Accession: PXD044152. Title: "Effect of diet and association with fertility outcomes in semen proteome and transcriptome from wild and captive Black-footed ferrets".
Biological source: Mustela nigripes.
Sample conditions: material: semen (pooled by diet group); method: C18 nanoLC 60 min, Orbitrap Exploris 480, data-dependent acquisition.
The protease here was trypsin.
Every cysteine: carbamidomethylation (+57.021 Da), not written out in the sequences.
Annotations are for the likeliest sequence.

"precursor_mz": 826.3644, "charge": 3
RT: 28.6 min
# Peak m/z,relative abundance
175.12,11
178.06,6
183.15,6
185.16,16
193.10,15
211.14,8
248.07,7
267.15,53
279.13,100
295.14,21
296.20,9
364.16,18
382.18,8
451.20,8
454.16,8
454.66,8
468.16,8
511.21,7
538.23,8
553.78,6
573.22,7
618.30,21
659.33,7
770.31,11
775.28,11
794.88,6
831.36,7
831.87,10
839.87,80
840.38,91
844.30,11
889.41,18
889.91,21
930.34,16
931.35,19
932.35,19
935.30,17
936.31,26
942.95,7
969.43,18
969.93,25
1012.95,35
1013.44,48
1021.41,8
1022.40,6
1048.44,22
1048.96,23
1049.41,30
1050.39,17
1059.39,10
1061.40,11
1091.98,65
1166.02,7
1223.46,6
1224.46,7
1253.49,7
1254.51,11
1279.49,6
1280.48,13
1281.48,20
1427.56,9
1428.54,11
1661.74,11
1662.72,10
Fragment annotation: y13²⁺ 13C 840.38, y13²⁺ 839.87, y18²⁺ 1091.98, a2 267.15, y16²⁺ 13C 1013.44, y16²⁺ 1012.95, y15²⁺ 13C 969.93, y14²⁺ 13C 889.91, b2 295.14, y9²⁺ 618.30, y15²⁺ 969.43, b3-H2O 364.16, y14²⁺ 889.41, y1 175.12, y13-NH3²⁺ 13C 831.87, b3 382.18, y13-NH3²⁺ 831.36, y5 659.33, y8²⁺ 553.78
First choice: FFSASCVPCADEQRYPNLCR
Confidence: 0.99
Mods: only the fixed ones
Formula: C105H157N31O33S3
Theoretical neutral mass: 2476.0722 Da
Matched intensity: 48%
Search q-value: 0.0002